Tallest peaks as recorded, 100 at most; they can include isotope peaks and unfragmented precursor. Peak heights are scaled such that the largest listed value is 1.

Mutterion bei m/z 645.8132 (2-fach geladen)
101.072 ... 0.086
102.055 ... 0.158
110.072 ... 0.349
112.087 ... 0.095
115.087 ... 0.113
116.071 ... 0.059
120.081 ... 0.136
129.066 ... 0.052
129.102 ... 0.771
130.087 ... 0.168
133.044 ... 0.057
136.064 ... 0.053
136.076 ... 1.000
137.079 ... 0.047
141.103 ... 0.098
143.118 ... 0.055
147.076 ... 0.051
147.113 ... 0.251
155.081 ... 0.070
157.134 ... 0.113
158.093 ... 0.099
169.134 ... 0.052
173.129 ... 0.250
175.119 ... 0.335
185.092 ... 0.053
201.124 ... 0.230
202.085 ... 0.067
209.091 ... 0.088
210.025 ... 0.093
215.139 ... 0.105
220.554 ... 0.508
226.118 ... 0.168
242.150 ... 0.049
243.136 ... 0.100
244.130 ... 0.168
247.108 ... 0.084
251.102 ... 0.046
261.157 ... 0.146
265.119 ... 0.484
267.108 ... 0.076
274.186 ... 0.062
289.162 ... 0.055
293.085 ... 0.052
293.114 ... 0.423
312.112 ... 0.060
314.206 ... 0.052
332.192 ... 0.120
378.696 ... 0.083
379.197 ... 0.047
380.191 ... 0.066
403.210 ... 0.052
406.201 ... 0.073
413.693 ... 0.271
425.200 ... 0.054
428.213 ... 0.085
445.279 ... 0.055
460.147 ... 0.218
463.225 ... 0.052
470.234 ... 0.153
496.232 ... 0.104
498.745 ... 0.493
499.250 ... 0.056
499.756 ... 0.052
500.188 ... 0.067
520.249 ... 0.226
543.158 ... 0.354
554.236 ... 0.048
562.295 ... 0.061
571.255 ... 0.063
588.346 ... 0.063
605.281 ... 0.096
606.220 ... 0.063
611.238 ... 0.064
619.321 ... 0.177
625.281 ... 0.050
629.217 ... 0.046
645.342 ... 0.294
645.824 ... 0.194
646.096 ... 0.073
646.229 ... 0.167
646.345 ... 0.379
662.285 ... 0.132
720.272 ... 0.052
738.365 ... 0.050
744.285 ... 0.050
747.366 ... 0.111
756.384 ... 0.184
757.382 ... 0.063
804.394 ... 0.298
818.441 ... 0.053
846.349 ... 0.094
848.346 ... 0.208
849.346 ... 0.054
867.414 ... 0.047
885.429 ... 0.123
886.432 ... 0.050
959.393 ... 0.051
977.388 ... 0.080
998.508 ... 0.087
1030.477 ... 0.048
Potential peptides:
  YEIEHC(+71.04)LANK, 0.90
Precursor mass error: +3.4 ppm; Share of listed intensity explained: 38%; Cleavages seen: 8 of 9; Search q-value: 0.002; Protein match: Alpha-2-macroglobulin (A2M, Q7SIH1); Position in protein: 558-567; Taxon: Bos taurus
Peak annotations: 102.06 [immonium E], 110.07 [immonium H], 129.10 [y1-H2O], 130.09 [y1-NH3], 136.08 [immonium Y], 137.08 [immonium Y M+1], 147.11 [y1], 244.13 [y2-NH3], 261.16 [y2], 265.12 [a2], 293.11 [b2], 332.19 [y3], 378.70 [y6++], 379.20 [y6++ M+1], 406.20 [b3], 425.20 [int. HC(+71.04)L], 445.28 [y4], 496.23 [int. HC(+71.04)LA], 619.32 [y5], 756.38 [y6], 757.38 [y6 M+1], 846.35 [b6], 867.41 [y7-H2O], 885.43 [y7], 886.43 [y7 M+1], 998.51 [y8], 1030.48 [b8]

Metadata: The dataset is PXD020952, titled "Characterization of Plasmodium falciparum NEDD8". The sample material stems from Plasmodium falciparum D10. Experimental condition: strain: D10; material: asexual erythrocytic stage parasites (saponin-isolated); treatment: anti-HA immunoprecipitation; medium: RPMI1640-albumax in human erythrocytes; time: asynchronous culture; extract: anti-HA immunoprecipitate, in-gel trypsin digest. Proteolytic enzyme: trypsin. Fragmentation by HCD; spectra measured on Q Exactive HF.